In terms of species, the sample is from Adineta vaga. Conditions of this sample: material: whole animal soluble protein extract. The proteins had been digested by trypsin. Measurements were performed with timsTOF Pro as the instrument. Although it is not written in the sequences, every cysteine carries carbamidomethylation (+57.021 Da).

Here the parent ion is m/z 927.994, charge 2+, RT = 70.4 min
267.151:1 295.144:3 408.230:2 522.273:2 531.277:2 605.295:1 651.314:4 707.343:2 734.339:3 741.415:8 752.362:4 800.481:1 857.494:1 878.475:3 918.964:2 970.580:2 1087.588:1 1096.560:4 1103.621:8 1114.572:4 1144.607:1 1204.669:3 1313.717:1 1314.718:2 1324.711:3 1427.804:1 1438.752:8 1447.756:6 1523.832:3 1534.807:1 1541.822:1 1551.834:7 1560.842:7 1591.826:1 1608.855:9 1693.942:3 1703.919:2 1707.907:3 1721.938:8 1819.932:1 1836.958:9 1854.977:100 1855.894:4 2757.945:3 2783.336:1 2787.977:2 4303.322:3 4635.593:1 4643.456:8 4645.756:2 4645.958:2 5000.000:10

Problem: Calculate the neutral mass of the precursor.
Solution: Result 1853.973 Da; calc: (m/z − 1.00728) × 2.

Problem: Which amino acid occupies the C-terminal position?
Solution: D, aspartate.

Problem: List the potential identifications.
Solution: FFLNETPKHPLNLGLD
Assignment confidence: 99%

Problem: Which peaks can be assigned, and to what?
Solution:
m/z 1854.977: p
m/z 1608.855: b14
m/z 1721.938: b15
m/z 1438.752: b12
m/z 741.415: y7
m/z 1103.621: y10
m/z 1551.834: b13
m/z 1560.842: y14
m/z 1447.756: y13
m/z 1114.572: b9
m/z 752.362: b6
m/z 651.314: b5
m/z 1096.560: b9-18
m/z 1204.669: y11
m/z 1693.942: a15
m/z 1523.832: a13
m/z 295.144: b2
m/z 1324.711: b11
m/z 1707.907: y15
m/z 878.475: y8
m/z 531.277: y5
m/z 522.273: b4
m/z 1703.919: b15-18
m/z 408.230: b3
m/z 267.151: a2
m/z 1591.826: b14-17
m/z 1534.807: b13-17

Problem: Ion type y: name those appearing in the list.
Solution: y5, y7, y8, y10, y11, y13, y14 and y15.